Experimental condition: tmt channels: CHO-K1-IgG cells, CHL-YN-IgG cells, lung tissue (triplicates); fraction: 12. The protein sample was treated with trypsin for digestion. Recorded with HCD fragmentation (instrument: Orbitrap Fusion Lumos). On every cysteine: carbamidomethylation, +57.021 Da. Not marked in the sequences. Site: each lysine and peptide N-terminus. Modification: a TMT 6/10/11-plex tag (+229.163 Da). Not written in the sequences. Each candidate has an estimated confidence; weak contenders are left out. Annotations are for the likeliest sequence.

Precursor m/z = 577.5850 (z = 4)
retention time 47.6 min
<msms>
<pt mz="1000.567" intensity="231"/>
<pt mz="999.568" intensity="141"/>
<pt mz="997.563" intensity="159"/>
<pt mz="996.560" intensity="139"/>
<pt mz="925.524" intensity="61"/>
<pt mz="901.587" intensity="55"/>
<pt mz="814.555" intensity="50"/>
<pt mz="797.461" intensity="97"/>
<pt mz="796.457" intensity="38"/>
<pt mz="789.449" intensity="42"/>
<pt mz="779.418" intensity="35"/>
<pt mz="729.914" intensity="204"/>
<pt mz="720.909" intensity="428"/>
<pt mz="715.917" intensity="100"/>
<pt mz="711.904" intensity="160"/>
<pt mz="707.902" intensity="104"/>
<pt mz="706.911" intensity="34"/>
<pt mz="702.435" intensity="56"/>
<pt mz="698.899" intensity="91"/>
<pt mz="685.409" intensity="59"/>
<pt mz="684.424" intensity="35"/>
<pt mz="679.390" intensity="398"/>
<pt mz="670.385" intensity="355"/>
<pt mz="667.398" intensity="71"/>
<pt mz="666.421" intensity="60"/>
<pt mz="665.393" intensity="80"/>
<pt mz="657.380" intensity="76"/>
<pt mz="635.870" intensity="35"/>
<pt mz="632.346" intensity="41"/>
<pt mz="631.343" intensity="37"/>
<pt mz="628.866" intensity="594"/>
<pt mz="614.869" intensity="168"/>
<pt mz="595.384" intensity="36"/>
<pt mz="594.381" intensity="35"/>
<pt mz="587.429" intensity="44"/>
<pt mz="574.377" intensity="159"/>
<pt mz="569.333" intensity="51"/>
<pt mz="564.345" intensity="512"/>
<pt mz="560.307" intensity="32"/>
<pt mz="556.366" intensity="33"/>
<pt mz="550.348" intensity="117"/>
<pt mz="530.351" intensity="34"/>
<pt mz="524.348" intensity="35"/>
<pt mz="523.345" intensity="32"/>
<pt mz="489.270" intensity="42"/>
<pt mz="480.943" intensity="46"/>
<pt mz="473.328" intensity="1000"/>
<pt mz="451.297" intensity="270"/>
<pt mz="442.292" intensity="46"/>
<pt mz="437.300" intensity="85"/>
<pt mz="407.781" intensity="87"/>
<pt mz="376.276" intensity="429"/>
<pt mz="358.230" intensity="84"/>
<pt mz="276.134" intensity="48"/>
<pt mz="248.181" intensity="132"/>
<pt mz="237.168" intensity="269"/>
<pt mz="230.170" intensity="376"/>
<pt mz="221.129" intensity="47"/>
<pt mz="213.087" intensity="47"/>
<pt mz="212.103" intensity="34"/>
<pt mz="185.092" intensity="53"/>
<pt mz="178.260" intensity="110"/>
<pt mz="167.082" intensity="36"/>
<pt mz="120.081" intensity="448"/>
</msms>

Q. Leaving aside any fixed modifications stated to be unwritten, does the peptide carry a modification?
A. No modifications to list.

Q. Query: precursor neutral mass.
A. The neutral mass is 2306.311 Da, from (m/z − 1.00728) × 4.

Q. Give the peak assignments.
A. 376.276 [y1]; 473.328 [y2]; 237.168 [y2++]; 574.377 [y3]; 702.435 [y4]; 587.429 [b1]; 814.555 [b3]; 407.781 [b3++]; 901.587 [b4]; 451.297 [b4++]; 564.345 [b6++]; 628.866 [b7++]; 679.390 [b8++]; 729.914 [b9++]; 556.366 [y3-H2O]; 684.424 [y4-H2O]; 685.409 [y4-NH3]; 442.292 [b4-H2O++]; 670.385 [b8-H2O++]; 720.909 [b9-H2O++]; 167.082 [internal SP-H2O]; 185.092 [internal SP]; 276.134 [internal FQ]; 120.081 [immonium F]; 230.170 [intact tag]

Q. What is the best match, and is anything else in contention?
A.
* KLNSPEETTFQTPK	very high